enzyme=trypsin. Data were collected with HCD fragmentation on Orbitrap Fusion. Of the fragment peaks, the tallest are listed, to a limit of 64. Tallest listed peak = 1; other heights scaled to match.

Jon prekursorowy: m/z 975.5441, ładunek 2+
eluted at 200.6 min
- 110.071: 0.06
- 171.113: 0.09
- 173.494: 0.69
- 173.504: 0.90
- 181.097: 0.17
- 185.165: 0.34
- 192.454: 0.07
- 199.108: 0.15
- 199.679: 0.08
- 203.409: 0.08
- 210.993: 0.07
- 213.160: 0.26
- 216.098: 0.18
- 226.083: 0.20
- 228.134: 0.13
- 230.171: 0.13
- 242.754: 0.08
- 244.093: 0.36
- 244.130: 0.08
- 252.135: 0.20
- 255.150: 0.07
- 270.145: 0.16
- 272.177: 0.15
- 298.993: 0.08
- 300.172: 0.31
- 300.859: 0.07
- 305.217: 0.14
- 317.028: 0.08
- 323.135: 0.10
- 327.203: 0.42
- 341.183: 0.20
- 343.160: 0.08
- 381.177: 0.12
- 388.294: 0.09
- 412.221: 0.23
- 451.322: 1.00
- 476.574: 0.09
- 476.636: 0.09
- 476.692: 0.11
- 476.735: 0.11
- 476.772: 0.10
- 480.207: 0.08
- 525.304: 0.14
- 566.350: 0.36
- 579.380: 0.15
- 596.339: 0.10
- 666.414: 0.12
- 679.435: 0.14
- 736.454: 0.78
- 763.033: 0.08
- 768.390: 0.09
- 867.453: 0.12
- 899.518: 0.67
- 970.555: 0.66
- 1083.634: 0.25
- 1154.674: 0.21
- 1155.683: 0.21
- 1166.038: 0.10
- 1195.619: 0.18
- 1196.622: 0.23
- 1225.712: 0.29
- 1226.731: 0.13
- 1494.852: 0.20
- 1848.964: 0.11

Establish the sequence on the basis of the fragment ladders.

Precursor m/z 975.5441 at 2+ works out to 1949.074 Da neutral mass.

y series from the C-terminal end, starting value H2O + H+ (19.018):
y1 451.322: +432.304 = K(+304.21)
y2 566.350: +115.028 = D
y3 679.435: +113.085 = L/I
y4 736.454: +57.019 = G
y5 899.518: +163.064 = Y
y6 970.555: +71.037 = A
y7 1083.634: +113.079 = L/I
y8 1154.674: +71.040 = A
y9 1225.712: +71.038 = A
y? 1494.852: +269.140 = unidentified residues
The whole peptide (MH+) lies 455.23 above the last y ion, matching unidentified residues

We read the b series from the N-terminus, starting from a proton (1.007):
b2 213.160: +212.153 = a gap that could be L/I + V
b3 327.203: +114.043 = N
b? 867.453: +540.250 = unidentified residues

Across the two ladders, b 327.203 to the complement of y 1494.852: 129.03 = E

These singly charged ions give only part of the sequence: {212.153}NE{269.140}AALAYGLDK(+304.21). Mass does not tell L from I, so L stands for either.

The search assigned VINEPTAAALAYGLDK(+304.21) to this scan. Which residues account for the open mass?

212.153 Da is VI, whose residues add up to 212.152.
269.140 Da is PTA, whose residues add up to 269.138.
The whole peptide comes to 1949.079 Da, against 1949.074 measured.

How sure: 99%
Fragment matches:
- y1, 451.322
- y2, 566.350
- y3, 679.435
- y4, 736.454
- y5, 899.518
- y6, 970.555
- y7, 1083.634
- y8, 1154.674
- y9, 1225.712
- y12, 1494.852
- b2, 213.160
- b3, 327.203
- b9, 867.453
- a2, 185.165
- GL internal, 171.113
- PT-H2O internal, 181.097
- PT internal, 199.108
- NE-CO internal, 216.098
- NE-H2O internal, 226.083
- IN internal, 228.134
- NE internal, 244.093
- TAA internal, 244.130
- PTA-H2O internal, 252.135
- PTA internal, 270.145
- PTAA internal, 341.183
- PTAAA internal, 412.221
- PTAAAL internal, 525.304
- cleaved tag, 305.217
- y8 isotope, 1155.683